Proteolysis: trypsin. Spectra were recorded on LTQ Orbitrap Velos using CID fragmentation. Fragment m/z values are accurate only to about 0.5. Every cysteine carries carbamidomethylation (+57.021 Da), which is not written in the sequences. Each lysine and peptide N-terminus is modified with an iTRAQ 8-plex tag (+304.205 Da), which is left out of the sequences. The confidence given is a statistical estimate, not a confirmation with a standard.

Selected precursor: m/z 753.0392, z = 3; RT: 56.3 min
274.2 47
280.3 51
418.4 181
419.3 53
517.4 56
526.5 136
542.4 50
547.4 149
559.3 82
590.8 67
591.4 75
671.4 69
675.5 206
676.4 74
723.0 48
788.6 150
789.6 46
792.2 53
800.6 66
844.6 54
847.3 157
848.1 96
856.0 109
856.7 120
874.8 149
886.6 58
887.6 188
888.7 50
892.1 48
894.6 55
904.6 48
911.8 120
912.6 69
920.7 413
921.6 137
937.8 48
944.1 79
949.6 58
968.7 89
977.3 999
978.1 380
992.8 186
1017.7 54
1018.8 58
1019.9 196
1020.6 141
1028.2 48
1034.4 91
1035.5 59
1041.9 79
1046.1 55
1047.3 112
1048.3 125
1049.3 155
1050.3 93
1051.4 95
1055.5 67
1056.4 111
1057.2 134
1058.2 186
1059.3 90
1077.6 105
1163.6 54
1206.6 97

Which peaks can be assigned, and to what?
920.7: y14^2, 675.5: b3, 992.8: b13^2, 418.4: b1, 788.6: b4, 547.4: b2, 526.5: y8^2, 856.0: y13^2, 1077.6: b6, 1206.6: b7, 559.3: y4, 676.4: b3 13C, 671.4: y5-NH3, 590.8: y9^2, 517.4: y8-H2O^2, 1163.6: y9-NH3, 792.2: y12^2, 419.3: b1 13C, 280.3: y4^2, 542.4: y4-NH3, 904.6: y7, 789.6: b4 13C

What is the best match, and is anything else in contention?
LEQLCEEFSEEERVR (99%)

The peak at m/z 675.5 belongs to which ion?
The ion b3 accounts for m/z 675.5: the first 3 residues (LEQ), charge 1+.